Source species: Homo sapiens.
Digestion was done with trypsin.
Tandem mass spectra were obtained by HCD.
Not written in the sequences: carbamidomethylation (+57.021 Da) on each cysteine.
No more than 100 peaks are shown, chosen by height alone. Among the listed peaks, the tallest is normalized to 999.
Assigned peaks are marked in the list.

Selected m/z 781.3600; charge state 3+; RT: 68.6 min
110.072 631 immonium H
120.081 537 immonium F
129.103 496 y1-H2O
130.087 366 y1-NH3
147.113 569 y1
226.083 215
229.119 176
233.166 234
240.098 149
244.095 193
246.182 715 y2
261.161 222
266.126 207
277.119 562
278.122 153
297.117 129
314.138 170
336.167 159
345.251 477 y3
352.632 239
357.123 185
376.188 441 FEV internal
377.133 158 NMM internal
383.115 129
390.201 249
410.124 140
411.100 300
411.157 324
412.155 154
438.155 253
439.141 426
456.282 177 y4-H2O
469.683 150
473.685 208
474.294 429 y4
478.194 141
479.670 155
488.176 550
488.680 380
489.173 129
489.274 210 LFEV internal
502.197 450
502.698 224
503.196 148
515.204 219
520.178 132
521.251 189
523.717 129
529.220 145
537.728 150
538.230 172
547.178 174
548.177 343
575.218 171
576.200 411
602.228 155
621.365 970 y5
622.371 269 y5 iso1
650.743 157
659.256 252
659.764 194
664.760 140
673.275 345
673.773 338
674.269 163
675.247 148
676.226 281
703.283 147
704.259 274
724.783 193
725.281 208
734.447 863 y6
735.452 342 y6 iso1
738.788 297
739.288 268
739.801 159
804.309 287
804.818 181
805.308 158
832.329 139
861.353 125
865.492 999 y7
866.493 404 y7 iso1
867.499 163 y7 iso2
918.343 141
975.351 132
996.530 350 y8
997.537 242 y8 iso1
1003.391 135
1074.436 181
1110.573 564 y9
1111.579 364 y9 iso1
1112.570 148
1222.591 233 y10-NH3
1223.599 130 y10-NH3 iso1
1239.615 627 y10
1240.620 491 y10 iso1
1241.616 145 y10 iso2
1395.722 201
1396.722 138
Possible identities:
* MNGHHQQNGVENMMLFEVVK, 0.90
Monoisotopic mass: 2341.0766 Da
Precursor mass error: -7.9 ppm
Bonds covered: 10 of 19
Source protein: Cohesin subunit SA-2 (STAG2, Q8N3U4)
Protein's organism: Homo sapiens
Residues the ladder does not order: M1-V10